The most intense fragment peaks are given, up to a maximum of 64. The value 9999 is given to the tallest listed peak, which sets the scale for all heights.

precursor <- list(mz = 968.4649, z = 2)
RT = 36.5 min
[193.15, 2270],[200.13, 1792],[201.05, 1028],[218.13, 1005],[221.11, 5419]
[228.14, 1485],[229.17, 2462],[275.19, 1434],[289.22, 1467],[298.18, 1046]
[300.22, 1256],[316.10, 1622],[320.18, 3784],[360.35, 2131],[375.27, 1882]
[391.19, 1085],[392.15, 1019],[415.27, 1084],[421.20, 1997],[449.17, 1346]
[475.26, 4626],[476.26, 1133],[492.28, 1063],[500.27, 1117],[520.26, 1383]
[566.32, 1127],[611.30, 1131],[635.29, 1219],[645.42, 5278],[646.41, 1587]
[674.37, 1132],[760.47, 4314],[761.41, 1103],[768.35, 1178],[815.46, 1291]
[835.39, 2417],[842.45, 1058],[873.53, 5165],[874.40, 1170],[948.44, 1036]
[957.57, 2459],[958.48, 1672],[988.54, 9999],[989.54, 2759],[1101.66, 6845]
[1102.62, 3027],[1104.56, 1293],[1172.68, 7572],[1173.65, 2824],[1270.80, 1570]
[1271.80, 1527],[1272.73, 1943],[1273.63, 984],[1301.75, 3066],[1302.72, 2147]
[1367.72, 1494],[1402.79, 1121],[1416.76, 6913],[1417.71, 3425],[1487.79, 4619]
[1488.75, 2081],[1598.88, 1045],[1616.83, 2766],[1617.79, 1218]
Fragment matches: 218.13 [y2 +AK] | 289.22 [y3 +A] | 360.35 [y4 +A] | 475.26 [y5 +D] | 645.42 [y7 +GL] | 760.47 [y8 +D] | 873.53 [y9 +L] | 988.54 [y10 +D] | 1101.66 [y11 +L] | 1172.68 [y12 +A] | 1301.75 [y13 +E] | 1416.76 [y14 +D] | 1487.79 [y15 +A] | 1616.83 [y16 +E] | 221.11 [b2 +GY] | 320.18 [b3 +V] | 449.17 [b4 +E] | 520.26 [b5 +A] | 635.29 [b6 +D] | 835.39 [b8 +EA] | 948.44 [b9 +L] | 200.13 [y2-18] | 193.15 [a2] | 421.20 [a4] | 492.28 [a5] | 476.26 [y5 iso1] | 646.41 [y7 iso1] | 761.41 [y8 iso1] | 874.40 [y9 iso1] | 989.54 [y10 iso1] | 1102.62 [y11 iso1] | 1173.65 [y12 iso1] | 1302.72 [y13 iso1] | 1417.71 [y14 iso1] | 1488.75 [y15 iso1] | 1617.79 [y16 iso1]
Likeliest peptide: GYVEADEALDLDGLDAAAK
Confidence: secure
Competing matches: none close
PTMs: none
Molecular formula: C83H130N20O33
Theoretical neutral mass: 1934.9109 Da
Precursor mass error: +2.2 ppm
Precursor neutral mass: 1934.915 Da
Residues whose order the peaks leave open: G1-Y2, G13-L14, A18-K19

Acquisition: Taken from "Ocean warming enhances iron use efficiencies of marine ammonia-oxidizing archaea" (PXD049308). In terms of species, the sample is from Nitrosopumilus maritimus SCM1. The sample: strain: SCM1; material: whole cells; medium: trace metal clean medium with 1 mM ammonia. The protease here was trypsin. The mass spectrometer used for acquisition was Orbitrap Fusion. Fragment masses are of low resolution, good to about 0.5 m/z.